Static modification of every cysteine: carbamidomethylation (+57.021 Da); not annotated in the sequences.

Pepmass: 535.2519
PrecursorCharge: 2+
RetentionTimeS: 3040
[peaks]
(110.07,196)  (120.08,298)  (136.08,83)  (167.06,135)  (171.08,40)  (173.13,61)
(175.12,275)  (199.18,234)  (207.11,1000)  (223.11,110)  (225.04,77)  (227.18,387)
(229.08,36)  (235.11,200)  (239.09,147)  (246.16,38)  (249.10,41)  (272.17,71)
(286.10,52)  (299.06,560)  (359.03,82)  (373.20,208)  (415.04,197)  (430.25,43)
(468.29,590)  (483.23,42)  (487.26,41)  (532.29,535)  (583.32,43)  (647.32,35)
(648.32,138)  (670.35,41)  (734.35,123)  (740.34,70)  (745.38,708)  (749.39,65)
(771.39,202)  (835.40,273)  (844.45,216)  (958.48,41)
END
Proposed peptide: SFTSDPLM[Oxidation]R, probability 99%
Elemental formula: C45H72N12O16S; Theoretical neutral mass: 1068.4910 Da; Precursor mass error: -1.6 ppm; Explained intensity: 47%; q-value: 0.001; Observed mass: 1068.489 Da; Residues the ladder does not order: S1-F2, P6-M8
Assignments:
120.08  imm. F
175.12  y_1
207.11  a_2
235.11  b_2
468.29  y_4-CH4SO
532.29  y_4
583.32  y_5-CH4SO
647.32  y_5
670.35  y_6-CH4SO
734.35  y_6
771.39  y_7-CH4SO
835.40  y_7

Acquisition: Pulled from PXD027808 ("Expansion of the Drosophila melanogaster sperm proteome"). organism=Drosophila melanogaster. Conditions of this sample: strain: w1118; material: sperm from seminal vesicles; time: 7 days old; medium: cornmeal medium. Cleavage enzyme: trypsin. Data were collected on Q Exactive.